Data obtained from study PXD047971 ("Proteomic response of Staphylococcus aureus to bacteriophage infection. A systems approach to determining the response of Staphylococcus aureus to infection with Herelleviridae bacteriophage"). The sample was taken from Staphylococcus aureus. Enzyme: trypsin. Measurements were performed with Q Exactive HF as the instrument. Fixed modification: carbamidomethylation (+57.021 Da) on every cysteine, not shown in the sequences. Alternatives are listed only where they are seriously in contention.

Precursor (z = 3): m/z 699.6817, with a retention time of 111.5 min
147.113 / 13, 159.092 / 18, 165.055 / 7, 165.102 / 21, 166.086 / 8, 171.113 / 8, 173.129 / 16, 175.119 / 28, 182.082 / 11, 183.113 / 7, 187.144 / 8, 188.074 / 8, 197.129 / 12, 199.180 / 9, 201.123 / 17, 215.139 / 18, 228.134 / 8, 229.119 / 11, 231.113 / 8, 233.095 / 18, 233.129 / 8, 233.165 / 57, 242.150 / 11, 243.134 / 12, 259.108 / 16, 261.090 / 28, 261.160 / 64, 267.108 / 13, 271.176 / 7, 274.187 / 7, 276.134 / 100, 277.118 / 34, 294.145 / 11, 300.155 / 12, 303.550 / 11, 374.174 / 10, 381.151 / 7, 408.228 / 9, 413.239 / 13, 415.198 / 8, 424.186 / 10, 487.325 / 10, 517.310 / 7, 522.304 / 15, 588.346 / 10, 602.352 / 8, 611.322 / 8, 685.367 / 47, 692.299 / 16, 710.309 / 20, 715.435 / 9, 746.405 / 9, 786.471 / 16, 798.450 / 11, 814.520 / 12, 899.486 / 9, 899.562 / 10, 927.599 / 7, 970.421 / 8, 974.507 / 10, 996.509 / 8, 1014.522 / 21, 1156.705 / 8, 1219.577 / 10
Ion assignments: y1 175.119 | b2 267.108 | y2-NH3 271.176 | b3 381.151 | y4 522.304 | y5 685.367 | b6-H2O 692.299 | b6 710.309 | y6 798.450 | b8 970.421 | y8-H2O 996.509 | y8 1014.522
Assignment: EHNLDTPYLDTIYSFLR [99%]
Mods: none; Molecular formula: C96H141N23O30; Calculated monoisotopic mass: 2096.0215 Da; Mass error: +0.9 ppm; Bond coverage: 9 of 16; Observed mass: 2096.023 Da; Residues whose order the peaks leave open: E1-H2, L4-T6, P7-Y8, D10-T11, S14-L16